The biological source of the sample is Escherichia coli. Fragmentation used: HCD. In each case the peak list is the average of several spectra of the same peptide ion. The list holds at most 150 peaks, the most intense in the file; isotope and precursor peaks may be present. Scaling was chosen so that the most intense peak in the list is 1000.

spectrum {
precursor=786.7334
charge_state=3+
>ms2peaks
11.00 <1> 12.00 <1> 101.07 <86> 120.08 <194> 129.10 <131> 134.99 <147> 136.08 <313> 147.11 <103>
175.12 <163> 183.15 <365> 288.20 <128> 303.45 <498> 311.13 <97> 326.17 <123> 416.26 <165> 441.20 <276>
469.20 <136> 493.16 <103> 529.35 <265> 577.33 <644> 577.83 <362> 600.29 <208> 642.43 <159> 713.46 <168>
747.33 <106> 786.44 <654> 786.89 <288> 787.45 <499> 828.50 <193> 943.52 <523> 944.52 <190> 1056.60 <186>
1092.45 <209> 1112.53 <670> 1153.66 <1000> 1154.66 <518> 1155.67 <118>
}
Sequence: EAQSAIM[Oxidation]TDEIPLDDALLQLR - very strong, 99%
Modified residues: oxidation on M7 | Formula: C100H168N26O37S | Calculated monoisotopic mass: 2357.1784 Da | Bond coverage: 13 of 20
Annotated peaks: 175.12 y1 +R, 288.20 y2 +L, 416.26 y3 +Q, 529.35 y4 +L, 642.43 y5 +L, 713.46 y6 +A, 828.50 y7 +D, 943.52 y8 +D, 1056.60 y9 +L, 1153.66 y10 +P, 577.33 y10²⁺, 600.29 b6, 747.33 b7 +M[Oxidation], 1092.45 b10 +TDE, 311.13 b3-H2O, 469.20 b5-H2O, 326.17 int(PLD), 441.20 int(PLDD), 493.16 int(M[Oxidation]TDE), 101.07 Q immonium, 577.83 y10²⁺ isotope, 944.52 y8 isotope, 1154.66 y10 isotope, 1155.67 y10 2nd isotope